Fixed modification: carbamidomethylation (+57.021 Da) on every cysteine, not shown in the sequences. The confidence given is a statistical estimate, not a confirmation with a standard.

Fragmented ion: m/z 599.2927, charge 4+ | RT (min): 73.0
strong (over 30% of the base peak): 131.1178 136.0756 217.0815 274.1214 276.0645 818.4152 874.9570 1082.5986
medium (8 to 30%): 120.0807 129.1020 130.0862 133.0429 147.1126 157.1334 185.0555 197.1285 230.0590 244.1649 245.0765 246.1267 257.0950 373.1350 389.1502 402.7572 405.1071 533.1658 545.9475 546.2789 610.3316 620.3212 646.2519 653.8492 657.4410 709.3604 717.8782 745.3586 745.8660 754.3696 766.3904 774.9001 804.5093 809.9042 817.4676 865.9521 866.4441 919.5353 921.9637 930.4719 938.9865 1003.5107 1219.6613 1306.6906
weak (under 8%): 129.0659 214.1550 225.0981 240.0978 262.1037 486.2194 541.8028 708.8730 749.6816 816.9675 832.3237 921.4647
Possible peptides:
1) LCDEQLSNQSHYDFGLRALK (99%)
Molecular formula: C103H160N30O34S
Monoisotopic mass: 2393.1434 Da
Precursor mass error: -0.7 ppm
Bonds covered: 14 of 19
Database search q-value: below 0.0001
Protein match: Dynein heavy chain, cytoplasmic (LOC113503403, A0A7E5WLB6)
Residues whose order the peaks leave open: L1-C2, G15-L19
Fragment ions: immonium F 120.0807; y1-H2O 129.1020; y1-NH3 130.0862; immonium C(cam) 133.0429; immonium Y 136.0756; y1 147.1126; internal DE-CO 217.0815; internal SH 225.0981; internal DE 245.0765; a2 246.1267; b2 274.1214; internal CD 276.0645; internal DEQ 373.1350; b3 389.1502; y7(2+) 402.7572; internal CDE 405.1071; internal DEQL 486.2194; internal CDEQ 533.1658; y9(2+) 541.8028; y14(3+) 545.9475; y14(3+) isotope 546.2789; y10(2+) 610.3316; b5 646.2519; y11(2+) 653.8492; y6 657.4410; y12-H2O(2+) 708.8730; y12-NH3(2+) 709.3604; y12(2+) 717.8782; y13-NH3(2+) 766.3904; y13(2+) 774.9001; y7 804.5093; y14-NH3(2+) 809.9042; y14(2+) 818.4152; y15-H2O(2+) 865.9521; y15-NH3(2+) 866.4441; y15(2+) 874.9570; y8 919.5353; y16-NH3(2+) 930.4719; y16(2+) 938.9865; y17(2+) 1003.5107; y9 1082.5986; y10 1219.6613; y11 1306.6906

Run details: The biological material was derived from Trichoplusia ni. Sample details: strain: High Five cells; material: purified recombinant human UBR4/KCMF1/CALM1 complex with copurified insect proteins; extract: HisTrap affinity and size-exclusion purification. The sample was digested using trypsin. Data were collected with HCD fragmentation on Orbitrap Exploris 480.